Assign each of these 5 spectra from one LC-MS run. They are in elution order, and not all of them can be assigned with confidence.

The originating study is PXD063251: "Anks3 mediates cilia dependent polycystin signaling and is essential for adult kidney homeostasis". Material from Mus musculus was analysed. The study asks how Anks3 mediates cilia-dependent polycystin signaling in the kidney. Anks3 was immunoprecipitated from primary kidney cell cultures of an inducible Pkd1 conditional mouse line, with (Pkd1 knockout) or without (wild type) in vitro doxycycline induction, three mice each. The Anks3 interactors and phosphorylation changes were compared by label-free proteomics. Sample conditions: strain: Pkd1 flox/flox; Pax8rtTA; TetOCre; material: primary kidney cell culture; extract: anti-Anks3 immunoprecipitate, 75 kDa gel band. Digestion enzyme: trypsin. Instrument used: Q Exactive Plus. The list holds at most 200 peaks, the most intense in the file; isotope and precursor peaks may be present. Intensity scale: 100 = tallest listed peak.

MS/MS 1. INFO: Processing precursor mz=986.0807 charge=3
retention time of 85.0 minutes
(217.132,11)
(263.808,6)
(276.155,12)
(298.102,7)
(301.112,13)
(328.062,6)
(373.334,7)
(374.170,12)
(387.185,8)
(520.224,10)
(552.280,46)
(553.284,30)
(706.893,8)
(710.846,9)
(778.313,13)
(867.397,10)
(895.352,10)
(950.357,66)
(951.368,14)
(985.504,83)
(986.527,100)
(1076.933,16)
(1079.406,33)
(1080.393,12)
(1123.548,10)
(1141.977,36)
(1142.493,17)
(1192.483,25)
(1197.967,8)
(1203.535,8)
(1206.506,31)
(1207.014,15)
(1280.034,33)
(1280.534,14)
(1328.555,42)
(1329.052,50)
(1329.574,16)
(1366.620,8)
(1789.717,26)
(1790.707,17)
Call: GENPFEIQDHPQ(+0.98)DQQIEGDEEDEEK
Match confidence: 0.40
Not ruled out: GENPFEIQDHPQDQ(+0.98)QIEGDEEDEEK - 0.25; GENPFEIQDHPQDQQ(+0.98)IEGDEEDEEK - 0.20; something else - 0.15
Measured neutral mass: 2955.220 Da
Identified fragments under the best match: y2 = 276.155, b3 = 301.112, PFE internal = 374.170, y3-H2O = 387.185, y4 = 520.224, y6 = 778.313, y15 2+ = 895.352, y8 = 950.357, y8 M+1 = 951.368, y18-NH3 2+ = 1076.933, y9 = 1079.406, y19 2+ = 1141.977, y10 = 1192.483, y20-NH3 2+ = 1197.967, y20 2+ = 1206.506, y20 2+ M+1 = 1207.014, y21 2+ = 1280.034, y21 2+ M+1 = 1280.534, y22 2+ = 1328.555, y22 2+ M+1 = 1329.052, y15 = 1789.717, y15 M+1 = 1790.707

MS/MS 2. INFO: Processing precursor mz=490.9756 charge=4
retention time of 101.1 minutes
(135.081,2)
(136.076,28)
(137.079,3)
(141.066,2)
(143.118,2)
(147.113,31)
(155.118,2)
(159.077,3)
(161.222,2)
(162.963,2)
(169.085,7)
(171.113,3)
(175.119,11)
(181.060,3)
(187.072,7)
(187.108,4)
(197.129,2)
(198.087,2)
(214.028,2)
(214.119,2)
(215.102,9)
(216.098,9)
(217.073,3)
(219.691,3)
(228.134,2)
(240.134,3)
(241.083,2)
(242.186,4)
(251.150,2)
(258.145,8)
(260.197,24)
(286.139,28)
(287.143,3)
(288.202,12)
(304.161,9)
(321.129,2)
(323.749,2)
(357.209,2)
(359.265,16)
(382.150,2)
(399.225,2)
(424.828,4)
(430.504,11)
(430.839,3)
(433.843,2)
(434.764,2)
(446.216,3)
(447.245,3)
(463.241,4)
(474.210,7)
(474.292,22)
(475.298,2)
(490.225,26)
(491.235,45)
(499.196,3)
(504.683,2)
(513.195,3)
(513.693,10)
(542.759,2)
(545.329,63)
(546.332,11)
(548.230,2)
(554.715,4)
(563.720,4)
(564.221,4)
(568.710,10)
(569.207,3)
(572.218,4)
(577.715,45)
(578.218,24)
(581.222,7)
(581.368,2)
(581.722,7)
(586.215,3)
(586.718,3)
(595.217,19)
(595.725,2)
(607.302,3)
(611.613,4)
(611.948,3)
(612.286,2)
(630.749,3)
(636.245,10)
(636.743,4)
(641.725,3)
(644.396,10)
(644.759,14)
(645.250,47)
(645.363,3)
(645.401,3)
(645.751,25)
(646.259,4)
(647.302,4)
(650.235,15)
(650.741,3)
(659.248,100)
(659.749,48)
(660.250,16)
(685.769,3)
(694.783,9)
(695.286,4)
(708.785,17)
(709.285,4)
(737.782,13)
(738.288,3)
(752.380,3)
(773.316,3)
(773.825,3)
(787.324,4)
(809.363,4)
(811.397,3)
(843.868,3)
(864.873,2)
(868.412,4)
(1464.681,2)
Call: GASQEEEKGAEYVADVLK plus a calcium ion in place of two protons (+37.947 Da), site not determined
Match confidence: 0.90
Measured neutral mass: 1959.873 Da
Identified fragments: imm(Y) = 136.076, imm(Y) M+1 = 137.079, AS-H2O internal = 141.066, VA-CO internal = 143.118, y1 = 147.113, AS internal = 159.077, VA internal = 171.113, AD internal = 187.072, DV-CO internal = 187.108, b3-H2O = 198.087, DV internal = 215.102, b3 = 216.098, EK-H2O internal = 240.134, y2-H2O = 242.186, EK internal = 258.145, y2 = 260.197, VAD internal = 286.139, VAD internal M+1 = 287.143, y3 = 359.265, ADVL internal = 399.225, y4 = 474.292, y4 M+1 = 475.298, b10-NH3 2+ = 504.683, b10 2+ = 513.195, y5 = 545.329, y5 M+1 = 546.332, b11-H2O 2+ = 568.710, b11-H2O 2+ M+1 = 569.207, b11 2+ = 577.715, b11 2+ M+1 = 578.218, y16 3+ = 611.613, y16 3+ M+1 = 611.948, y16 3+ M+2 = 612.286, y6 = 644.396, b12 2+ = 659.248, b12 2+ M+1 = 659.749, b12 2+ M+2 = 660.250, b13 2+ = 708.785, b13 2+ M+1 = 709.285, y14 2+ = 809.363

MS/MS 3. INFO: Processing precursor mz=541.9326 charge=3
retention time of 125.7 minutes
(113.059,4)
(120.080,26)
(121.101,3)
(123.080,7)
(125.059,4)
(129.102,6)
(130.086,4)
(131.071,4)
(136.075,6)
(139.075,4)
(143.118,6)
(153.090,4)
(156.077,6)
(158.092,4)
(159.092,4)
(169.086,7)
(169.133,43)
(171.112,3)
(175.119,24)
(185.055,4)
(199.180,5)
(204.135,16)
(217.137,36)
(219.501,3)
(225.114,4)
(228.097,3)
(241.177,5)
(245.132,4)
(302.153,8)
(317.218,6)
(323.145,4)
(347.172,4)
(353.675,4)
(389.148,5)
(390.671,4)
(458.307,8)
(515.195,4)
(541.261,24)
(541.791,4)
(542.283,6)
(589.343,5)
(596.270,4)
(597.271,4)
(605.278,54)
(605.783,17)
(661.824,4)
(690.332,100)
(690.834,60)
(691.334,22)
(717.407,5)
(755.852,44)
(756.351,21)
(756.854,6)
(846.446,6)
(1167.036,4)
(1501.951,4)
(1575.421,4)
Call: IMGIPEDEQMGLLR plus a sodium ion in place of a proton (+21.982 Da), site not determined
Match confidence: 0.90
Measured neutral mass: 1622.776 Da
Identified fragments: GI-CO internal = 143.118, y1-NH3 = 158.092, GI internal = 171.112, y1 = 175.119, a2 = 217.137, b2 = 245.132, b3 = 302.153, EQM internal = 389.148, y4 = 458.307, y5 = 589.343, y10-H2O 2+ = 596.270, y10 2+ = 605.278, y10 2+ M+1 = 605.783, y11 2+ = 661.824, y12 2+ = 690.332, y12 2+ M+1 = 690.834, y12 2+ M+2 = 691.334, y6 = 717.407, y13 2+ = 755.852, y13 2+ M+1 = 756.351, y13 2+ M+2 = 756.854, y7 = 846.446

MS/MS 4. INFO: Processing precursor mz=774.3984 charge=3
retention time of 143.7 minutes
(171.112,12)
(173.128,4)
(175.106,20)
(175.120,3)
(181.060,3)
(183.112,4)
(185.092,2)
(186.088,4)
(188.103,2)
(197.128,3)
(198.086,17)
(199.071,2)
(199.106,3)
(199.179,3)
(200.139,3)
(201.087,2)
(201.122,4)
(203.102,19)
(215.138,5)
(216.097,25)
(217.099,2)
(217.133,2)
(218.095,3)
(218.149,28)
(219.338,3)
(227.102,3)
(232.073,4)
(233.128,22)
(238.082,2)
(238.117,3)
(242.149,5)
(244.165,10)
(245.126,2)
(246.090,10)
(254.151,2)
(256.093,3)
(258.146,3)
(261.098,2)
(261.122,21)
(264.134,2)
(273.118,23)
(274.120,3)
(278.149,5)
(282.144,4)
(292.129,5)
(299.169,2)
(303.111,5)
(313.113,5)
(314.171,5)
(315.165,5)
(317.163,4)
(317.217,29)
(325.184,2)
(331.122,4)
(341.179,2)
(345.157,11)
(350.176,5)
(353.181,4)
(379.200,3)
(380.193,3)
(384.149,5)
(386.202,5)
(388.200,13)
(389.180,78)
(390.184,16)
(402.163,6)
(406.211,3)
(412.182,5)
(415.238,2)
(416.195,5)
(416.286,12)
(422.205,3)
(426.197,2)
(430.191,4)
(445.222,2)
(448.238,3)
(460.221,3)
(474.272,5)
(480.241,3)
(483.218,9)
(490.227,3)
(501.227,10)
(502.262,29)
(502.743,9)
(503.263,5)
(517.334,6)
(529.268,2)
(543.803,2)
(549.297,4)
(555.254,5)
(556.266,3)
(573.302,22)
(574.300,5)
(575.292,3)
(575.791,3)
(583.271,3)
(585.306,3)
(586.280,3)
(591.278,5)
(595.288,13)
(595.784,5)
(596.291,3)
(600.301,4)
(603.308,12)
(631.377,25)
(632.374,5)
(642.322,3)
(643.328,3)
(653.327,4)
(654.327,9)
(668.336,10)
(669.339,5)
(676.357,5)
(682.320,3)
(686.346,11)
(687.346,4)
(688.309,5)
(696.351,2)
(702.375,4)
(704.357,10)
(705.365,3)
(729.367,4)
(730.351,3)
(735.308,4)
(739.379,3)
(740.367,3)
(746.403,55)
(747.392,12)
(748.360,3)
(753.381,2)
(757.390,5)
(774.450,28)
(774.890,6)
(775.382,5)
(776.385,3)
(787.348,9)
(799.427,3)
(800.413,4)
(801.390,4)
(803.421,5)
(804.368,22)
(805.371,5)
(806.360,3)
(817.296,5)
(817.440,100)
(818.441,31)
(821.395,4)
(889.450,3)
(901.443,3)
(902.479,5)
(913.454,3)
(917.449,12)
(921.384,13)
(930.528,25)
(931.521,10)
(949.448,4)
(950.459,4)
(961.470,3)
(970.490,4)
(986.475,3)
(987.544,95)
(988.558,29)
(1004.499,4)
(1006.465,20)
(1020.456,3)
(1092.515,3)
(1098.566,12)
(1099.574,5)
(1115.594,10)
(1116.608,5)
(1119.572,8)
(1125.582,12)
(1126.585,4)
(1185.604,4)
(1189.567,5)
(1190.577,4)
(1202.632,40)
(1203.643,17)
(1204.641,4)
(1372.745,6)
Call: TTPYQIAC(+71.04)GISQGLADNTVVAK
Match confidence: 0.75
Not ruled out: something else - 0.25
Measured neutral mass: 2320.173 Da
Identified fragments: GI internal = 171.112, a2 = 175.106, b2-H2O = 185.092, QG internal = 186.088, SQ-CO internal = 188.103, SQ-H2O internal = 198.086, TP internal = 199.106, y2-H2O = 200.139, y2-NH3 = 201.122, b2 = 203.102, SQ internal = 216.097, SQ internal M+1 = 217.099, AC(+71.04)-CO internal = 218.095, y2 = 218.149, C(+71.04)G internal = 232.073, PY-CO internal = 233.128, QI internal = 242.149, AC(+71.04) internal = 246.090, GIS internal = 258.146, PY internal = 261.122, YQ-CO internal = 264.134, SQG internal = 273.118, SQG internal M+1 = 274.120, b3-H2O = 282.144, YQ internal = 292.129, QGL internal = 299.169, AC(+71.04)G internal = 303.111, DNT-H2O internal = 313.113, NTV internal = 315.165, y3 = 317.217, DNT internal = 331.122, C(+71.04)GI internal = 345.157, GISQ internal = 386.202, PYQ internal = 389.180, PYQ internal M+1 = 390.184, ADNT internal = 402.163, IAC(+71.04)G internal = 416.195, y4 = 416.286, DNTV internal = 430.191, TPYQ internal = 490.227, PYQI internal = 502.262, PYQI internal M+1 = 503.263, y5 = 517.334, y11-H2O 2+ = 549.297, PYQIA internal = 573.302, PYQIA internal M+1 = 574.300, b5 = 591.278, y6 = 631.377, b6-H2O = 686.346, b6-H2O M+1 = 687.346, b6 = 704.357, b6 M+1 = 705.365, y7-NH3 = 729.367, y7 = 746.403, b7-H2O = 757.390, y8-H2O = 799.427, y8-NH3 = 800.413, y8 = 817.440, y8 M+1 = 818.441, y9 = 930.528, b8 = 949.448, b8 M+1 = 950.459, y10 = 987.544, b9 = 1006.465, y11-NH3 = 1098.566, y11-NH3 M+1 = 1099.574, y11 = 1115.594, y12-NH3 = 1185.604, b11-NH3 = 1189.567, b11-NH3 M+1 = 1190.577, y12 = 1202.632, y12 M+1 = 1203.643, y12 M+2 = 1204.641, y14 = 1372.745

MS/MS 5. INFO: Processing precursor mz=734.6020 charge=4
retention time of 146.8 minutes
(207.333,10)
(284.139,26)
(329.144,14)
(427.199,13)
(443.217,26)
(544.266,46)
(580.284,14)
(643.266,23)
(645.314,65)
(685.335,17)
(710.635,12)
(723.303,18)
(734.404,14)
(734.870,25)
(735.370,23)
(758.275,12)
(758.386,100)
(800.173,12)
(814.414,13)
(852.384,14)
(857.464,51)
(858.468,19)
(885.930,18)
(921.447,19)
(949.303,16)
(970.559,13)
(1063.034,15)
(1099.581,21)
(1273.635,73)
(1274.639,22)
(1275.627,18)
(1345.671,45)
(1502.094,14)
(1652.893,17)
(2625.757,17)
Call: AQEADAGPAPWASGPNAAC(+71.04)ELVLTTMHR
Match confidence: 0.40
Not ruled out: something else - 0.60
Measured neutral mass: 2934.379 Da
Identified fragments: PW internal = 284.139, b3 = 329.144, y3 = 443.217, y4 = 544.266, b7 = 643.266, y5 = 645.314, b8-NH3 = 723.303, y6 = 758.386, y7 = 857.464, y7 M+1 = 858.468, y16 2+ = 885.930, y17 2+ = 921.447, y8 = 970.559, y19 2+ = 1063.034, y9 = 1099.581, y10 = 1273.635, y10 M+1 = 1274.639